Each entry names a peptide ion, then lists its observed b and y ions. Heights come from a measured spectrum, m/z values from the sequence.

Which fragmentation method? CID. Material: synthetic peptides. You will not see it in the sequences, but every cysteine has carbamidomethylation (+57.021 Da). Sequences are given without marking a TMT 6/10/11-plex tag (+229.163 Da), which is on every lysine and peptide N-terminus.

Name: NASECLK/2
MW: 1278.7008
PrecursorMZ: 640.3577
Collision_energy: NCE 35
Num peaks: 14
344.21 275 b1
376.28 393 y1
415.25 205 b2
433.24 31 y5^2
468.75 31 y6^2
489.36 148 y2
502.28 175 b3
631.32 999 b4
649.39 319 y3
778.43 175 y4
791.36 183 b5
865.47 436 y5
904.44 192 b6
936.50 249 y6

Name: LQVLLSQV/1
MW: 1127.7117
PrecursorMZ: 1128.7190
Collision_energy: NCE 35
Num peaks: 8
343.25 40 b1
471.31 250 b2
570.38 400 b3
683.47 799 b4
786.47 10 y7
796.55 999 b5
883.58 559 b6
1011.64 589 b7

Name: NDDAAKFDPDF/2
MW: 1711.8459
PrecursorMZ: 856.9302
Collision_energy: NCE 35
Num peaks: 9
459.24 30 b2
537.30 20 b6^2
574.27 60 b3
610.84 10 b7^2
668.35 999 b8^2
716.34 20 b5
774.39 250 b10^2
1139.59 30 y8
1254.62 10 y9

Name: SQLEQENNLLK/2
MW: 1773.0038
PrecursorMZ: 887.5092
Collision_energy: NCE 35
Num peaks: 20
317.20 140 b1
376.28 899 y1
445.26 460 b2
489.36 549 y2
558.34 450 b3
602.44 280 y3
687.39 999 b4
716.49 270 y4
815.45 579 b5
830.53 689 y5
944.49 579 b6
959.57 400 y6
1058.53 300 b7
1087.63 669 y7
1172.57 400 b8
1216.67 519 y8
1285.66 689 b9
1329.76 340 y9
1398.74 799 b10
1457.82 170 y10

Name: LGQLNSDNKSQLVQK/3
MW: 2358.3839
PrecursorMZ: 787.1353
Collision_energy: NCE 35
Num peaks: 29
343.25 60 b1
376.28 110 y1
400.28 40 b2
504.33 160 y2
528.33 80 b3
603.40 150 y3
641.42 50 b4
644.92 80 y7^2
701.94 999 y8^2
714.91 100 b9^2
716.49 130 y4
755.46 110 b5
758.43 130 b10^2
759.46 90 y9^2
802.97 30 y10^2
822.46 230 b11^2
842.49 30 b6
844.55 50 y5
859.99 80 y11^2
879.00 280 b12^2
916.54 110 y12^2
928.54 150 b13^2
931.58 120 y6
957.52 500 b7
980.57 20 y13^2
992.57 100 b14^2
1009.08 340 y14^2
1071.56 40 b8
1402.88 20 y8

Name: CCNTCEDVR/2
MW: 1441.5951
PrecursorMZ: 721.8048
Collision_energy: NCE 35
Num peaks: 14
274.19 509 y2
389.21 20 y3
390.20 40 b1
518.26 20 y4
664.27 90 b3
678.29 90 y5
765.32 40 b4
779.34 20 y6
893.38 30 y7
925.35 30 b5
1053.41 40 y8
1054.40 50 b6
1169.42 999 b7
1268.49 50 b8

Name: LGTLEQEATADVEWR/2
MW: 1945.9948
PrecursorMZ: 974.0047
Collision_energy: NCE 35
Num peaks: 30
343.25 120 b1
361.20 619 y2
400.28 100 b2
474.23 20 y8^2
490.24 60 y3
501.32 200 b3
589.31 989 y4
602.78 10 y10^2
614.41 170 b4
704.34 130 y5
743.45 440 b5
775.37 100 y6
802.88 30 y14^2
871.51 250 b6
876.42 180 y7
947.46 460 y8
1000.55 390 b7
1071.59 240 b8
1076.50 140 y9
1172.64 160 b9
1204.56 230 y10
1243.67 110 b10
1333.60 200 y11
1358.70 999 b11
1446.69 140 y12
1457.77 130 b12
1547.73 70 y13
1586.81 410 b13
1604.76 320 y14
1772.89 80 b14

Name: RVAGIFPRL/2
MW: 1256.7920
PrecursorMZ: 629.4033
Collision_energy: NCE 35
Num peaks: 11
385.26 36 y3
386.27 107 b1
437.28 36 b6^2
485.34 36 b2
532.32 36 y4
556.38 36 b3
563.86 999 b8^2
726.48 36 b5
773.47 71 y7
872.54 178 y8
873.55 250 b6

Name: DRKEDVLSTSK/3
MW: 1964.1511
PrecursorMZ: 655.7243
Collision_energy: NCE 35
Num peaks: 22
345.20 80 b1
376.28 100 y1
429.78 40 b3^2
463.31 90 y2
489.79 20 y7^2
494.30 170 b4^2
501.30 30 b2
551.82 999 b5^2
554.31 20 y8^2
564.36 100 y3
601.35 170 b6^2
651.39 10 y4
657.89 10 b7^2
701.41 50 b8^2
732.94 90 y9^2
751.93 30 b9^2
764.47 130 y5
795.45 40 b10^2
810.99 70 y10^2
863.54 709 y6
978.57 60 y7
1102.63 30 b5